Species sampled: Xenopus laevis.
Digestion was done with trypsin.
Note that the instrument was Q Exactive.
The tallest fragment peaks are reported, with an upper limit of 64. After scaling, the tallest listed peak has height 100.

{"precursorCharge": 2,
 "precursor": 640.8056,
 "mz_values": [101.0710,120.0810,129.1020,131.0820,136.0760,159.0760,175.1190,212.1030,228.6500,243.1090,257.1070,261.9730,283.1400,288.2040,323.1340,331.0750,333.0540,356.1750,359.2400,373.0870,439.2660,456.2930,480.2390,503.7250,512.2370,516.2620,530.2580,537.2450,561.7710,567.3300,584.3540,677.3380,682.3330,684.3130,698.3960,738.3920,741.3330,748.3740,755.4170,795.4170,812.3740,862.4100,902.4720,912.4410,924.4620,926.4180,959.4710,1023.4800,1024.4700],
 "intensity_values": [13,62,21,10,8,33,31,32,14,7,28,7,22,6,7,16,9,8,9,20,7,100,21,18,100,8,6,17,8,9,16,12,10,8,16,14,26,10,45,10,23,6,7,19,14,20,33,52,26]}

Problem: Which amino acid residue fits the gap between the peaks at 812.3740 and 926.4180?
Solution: A gap of 114.0440 fits asparagine (N), residue mass 114.0429.

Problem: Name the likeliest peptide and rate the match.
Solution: SAVPNAGFSQM(+15.99)R
Reliability: 0.99

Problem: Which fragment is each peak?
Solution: 101.0710 [immonium Q]; 120.0810 [immonium F]; 131.0820 [a2]; 159.0760 [b2]; 175.1190 [y1]; 212.1030 [int(PN)]; 243.1090 [int(NAG)]; 283.1400 [int(PNA)]; 480.2390 [y9-CH4SO^2]; 503.7250 [y9-NH3^2]; 512.2370 [y9^2]; 537.2450 [y4]; 561.7710 [y10^2]; 677.3380 [y6-CH4SO]; 684.3130 [y5]; 741.3330 [y6]; 748.3740 [y7-CH4SO]; 812.3740 [y7]; 926.4180 [y8]; 959.4710 [b10]; 1023.4800 [y9]

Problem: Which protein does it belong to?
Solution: Keratin, type II cytoskeletal 7 (krt7, P16878), residues 14 to 25 (shared; other genes: 2).